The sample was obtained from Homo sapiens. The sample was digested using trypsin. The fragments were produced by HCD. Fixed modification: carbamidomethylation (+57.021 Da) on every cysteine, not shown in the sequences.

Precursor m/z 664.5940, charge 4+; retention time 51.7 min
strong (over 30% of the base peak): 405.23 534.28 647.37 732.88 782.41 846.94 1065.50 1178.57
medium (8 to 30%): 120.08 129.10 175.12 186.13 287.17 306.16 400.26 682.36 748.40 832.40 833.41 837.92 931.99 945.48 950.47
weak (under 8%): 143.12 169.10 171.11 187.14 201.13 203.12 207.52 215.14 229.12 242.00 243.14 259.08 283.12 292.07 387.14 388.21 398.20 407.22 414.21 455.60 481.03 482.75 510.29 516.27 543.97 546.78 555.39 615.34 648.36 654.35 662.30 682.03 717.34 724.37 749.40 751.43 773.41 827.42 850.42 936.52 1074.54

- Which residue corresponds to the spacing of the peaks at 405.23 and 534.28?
  Observed 129.05, residue mass 129.04, matched to glutamate (E).

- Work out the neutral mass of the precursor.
  2654.347 Da, where the mass equals 4 times (m/z − 1.00728).

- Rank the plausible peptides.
  EM[Oxidation]QKFLGLEVTGKLDSDTLEVMR, probability 99%

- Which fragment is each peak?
  120.08 -> F immonium, 143.12 -> int(LG-CO), 171.11 -> int(LG), 175.12 -> y1, 186.13 -> int(GK), 187.14 -> int(TL-CO), 201.13 -> int(VT), 203.12 -> y3++, 215.14 -> int(TL), 229.12 -> int(EV), 243.14 -> int(LE), 259.08 -> b2-H2O, 287.17 -> int(TGK), 306.16 -> y2, 387.14 -> b3-H2O, 388.21 -> y3-NH3, 400.26 -> int(TGKL), 405.23 -> y3, 516.27 -> y4-H2O, 534.28 -> y4, 546.78 -> b9++, 647.37 -> y5, 662.30 -> b5-H2O, 682.36 -> y12++, 724.37 -> y13-NH3++, 732.88 -> y13++, 748.40 -> y6, 773.41 -> y14-H2O++, 782.41 -> y14++, 832.40 -> b7-H2O, 837.92 -> y15-H2O++, 846.94 -> y15++, 850.42 -> b7, 931.99 -> y17++, 950.47 -> y8, 1065.50 -> y9, 1074.54 -> b9-H2O, 1178.57 -> y10